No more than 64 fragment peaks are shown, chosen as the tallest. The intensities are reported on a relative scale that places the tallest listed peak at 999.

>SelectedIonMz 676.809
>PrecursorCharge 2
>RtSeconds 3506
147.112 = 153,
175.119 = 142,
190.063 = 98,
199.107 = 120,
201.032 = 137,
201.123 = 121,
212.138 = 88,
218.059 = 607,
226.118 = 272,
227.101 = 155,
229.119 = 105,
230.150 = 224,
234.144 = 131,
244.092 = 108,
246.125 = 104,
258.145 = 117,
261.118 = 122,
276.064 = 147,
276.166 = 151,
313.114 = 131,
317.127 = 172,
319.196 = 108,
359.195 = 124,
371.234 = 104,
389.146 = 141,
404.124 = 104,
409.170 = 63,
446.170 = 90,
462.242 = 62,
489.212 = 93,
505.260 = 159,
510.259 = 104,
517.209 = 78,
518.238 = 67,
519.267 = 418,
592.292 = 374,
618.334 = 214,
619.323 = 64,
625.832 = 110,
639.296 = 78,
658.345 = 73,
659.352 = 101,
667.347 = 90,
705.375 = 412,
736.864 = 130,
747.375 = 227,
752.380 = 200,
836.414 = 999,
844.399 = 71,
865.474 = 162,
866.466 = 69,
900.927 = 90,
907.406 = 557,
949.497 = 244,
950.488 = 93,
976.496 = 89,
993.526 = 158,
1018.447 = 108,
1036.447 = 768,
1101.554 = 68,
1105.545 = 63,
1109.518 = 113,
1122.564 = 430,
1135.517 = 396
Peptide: GADC[Carbamidomethyl]IMLSGETAK (prob. 99%)
Formula: C54H93N15O21S2 | Theoretical neutral mass: 1351.6112 Da | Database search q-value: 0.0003 | Observed mass: 1351.603 Da | Stretches of unproven order: G1-D3, G9-E10, T11-A12
Matched peaks: y1 (147.112); y2-NH3 (201.123); b3 (244.092); int LSG (258.145); y3 (319.196); int DC[Carbamidomethyl]I (389.146); b4 (404.124); a5 (489.212); y5 (505.260); b5 (517.209); y6 (592.292); y12-H2O^2+ (639.296); y7 (705.375); y8 (836.414); y9 (949.497)

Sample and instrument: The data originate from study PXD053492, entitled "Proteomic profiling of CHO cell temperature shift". Taxonomy: Cricetulus griseus. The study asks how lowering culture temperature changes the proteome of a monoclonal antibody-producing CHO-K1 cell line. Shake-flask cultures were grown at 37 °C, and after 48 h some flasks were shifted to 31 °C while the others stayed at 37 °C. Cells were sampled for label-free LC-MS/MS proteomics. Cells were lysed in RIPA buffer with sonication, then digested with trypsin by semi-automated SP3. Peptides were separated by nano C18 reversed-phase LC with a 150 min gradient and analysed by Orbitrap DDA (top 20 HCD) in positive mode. Sample conditions: strain: CHO-K1 (monoclonal antibody producing); material: cells; medium: SFM-II; treatment: temperature shift to 31 °C. The protein sample was treated with trypsin for digestion. The instrument was Orbitrap Eclipse, and the fragmentation method was HCD.